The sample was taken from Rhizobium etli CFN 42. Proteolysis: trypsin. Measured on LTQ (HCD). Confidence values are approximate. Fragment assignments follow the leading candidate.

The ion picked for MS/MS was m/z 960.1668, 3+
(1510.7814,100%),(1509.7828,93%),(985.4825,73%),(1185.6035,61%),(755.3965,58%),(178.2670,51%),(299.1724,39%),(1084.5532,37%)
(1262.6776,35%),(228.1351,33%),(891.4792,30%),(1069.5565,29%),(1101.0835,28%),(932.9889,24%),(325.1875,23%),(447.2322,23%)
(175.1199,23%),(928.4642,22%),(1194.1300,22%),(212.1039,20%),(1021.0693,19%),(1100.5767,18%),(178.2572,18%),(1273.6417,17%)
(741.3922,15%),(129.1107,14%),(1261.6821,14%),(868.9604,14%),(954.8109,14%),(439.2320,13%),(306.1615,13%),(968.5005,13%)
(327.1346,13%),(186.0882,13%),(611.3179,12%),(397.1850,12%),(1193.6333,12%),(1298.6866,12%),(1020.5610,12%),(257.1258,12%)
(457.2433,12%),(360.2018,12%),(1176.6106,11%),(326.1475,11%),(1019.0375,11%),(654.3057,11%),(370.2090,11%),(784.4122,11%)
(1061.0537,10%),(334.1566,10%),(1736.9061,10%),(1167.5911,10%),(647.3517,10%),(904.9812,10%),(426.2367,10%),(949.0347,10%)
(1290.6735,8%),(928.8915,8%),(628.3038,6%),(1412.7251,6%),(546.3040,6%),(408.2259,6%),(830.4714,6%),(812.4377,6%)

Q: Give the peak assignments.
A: 175.1199: y1 +R, 360.2018: y3 +GQ, 447.2322: y4 +S, 546.3040: y5 +V, 647.3517: y6 +T, 784.4122: y7 +H, 928.4642: y9 +GS, 985.4825: y10 +G, 1084.5532: y11 +V, 1185.6035: y12 +T, 1298.6866: y13 +L, 1412.7251: y14 +N, 1509.7828: y15 +P, 755.3965: y15++, 1736.9061: y18 +GGL, 868.9604: y18++, 932.9889: y20++ +GA, 968.5005: y21++ +A, 1019.0375: y22++ +T, 1069.5565: y23++ +T, 1290.6735: y28++, 228.1351: b2 +IN, 299.1724: b3 +A, 370.2090: b4 +A, 457.2433: b5 +S, 741.3922: b8 +ANV, 1167.5911: y12-H2O, 439.2320: b5-H2O, 186.0882: internal NA, 212.1039: internal PN, 257.1258: internal NAA, 325.1875: internal LPN, 326.1475: internal SHT, 426.2367: internal PNLT, 1510.7814: y15 iso1

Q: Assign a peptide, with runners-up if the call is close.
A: INAASANVTTAGAGGLPNLTVGGSHTVSGQR
Estimated confidence: 99%
Also possible: n/a

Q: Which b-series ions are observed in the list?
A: b2, b3, b4, b5 and b8.